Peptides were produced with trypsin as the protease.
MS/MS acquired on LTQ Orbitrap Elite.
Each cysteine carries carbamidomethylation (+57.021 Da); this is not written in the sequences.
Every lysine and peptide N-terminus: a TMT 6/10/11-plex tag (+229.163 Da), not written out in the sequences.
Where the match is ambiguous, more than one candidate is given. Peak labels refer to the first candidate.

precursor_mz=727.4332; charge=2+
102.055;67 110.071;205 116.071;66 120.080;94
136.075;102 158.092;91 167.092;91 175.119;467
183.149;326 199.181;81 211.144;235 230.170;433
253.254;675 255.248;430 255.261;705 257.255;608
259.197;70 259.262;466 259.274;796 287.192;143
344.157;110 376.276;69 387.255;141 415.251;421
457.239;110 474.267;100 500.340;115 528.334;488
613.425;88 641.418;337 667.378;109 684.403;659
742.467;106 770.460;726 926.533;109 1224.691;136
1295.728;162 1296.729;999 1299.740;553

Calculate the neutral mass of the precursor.
First m/z − 1.00728, then × 2: 1452.852 Da.

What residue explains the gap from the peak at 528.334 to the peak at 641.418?
The residue matching the gap of 113.084 is leucine or isoleucine (L/I), residue mass 113.084.

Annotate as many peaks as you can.
770.460 (b5) | 684.403 (y6) | 528.334 (b3) | 175.119 (y1) | 230.170 (intact tag) | 415.251 (b2) | 641.418 (b4) | 287.192 (b1) | 387.255 (a2) | 500.340 (a3) | 344.157 (y3-NH3) | 457.239 (y4-NH3) | 926.533 (y8) | 667.378 (y6-NH3) | 742.467 (a5) | 474.267 (y4) | 158.092 (y1-NH3) | 613.425 (a4) | 259.197 (a1) | 102.055 (imm. E)

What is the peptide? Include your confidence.
GQLLEPILGER
Estimated probability: 99%
Not ruled out: none close

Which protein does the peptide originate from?
Dystonin (MGAL_10B065686, A0A8B6GZS7), residues 2672 to 2682.

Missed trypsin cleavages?
Missed sites: 0.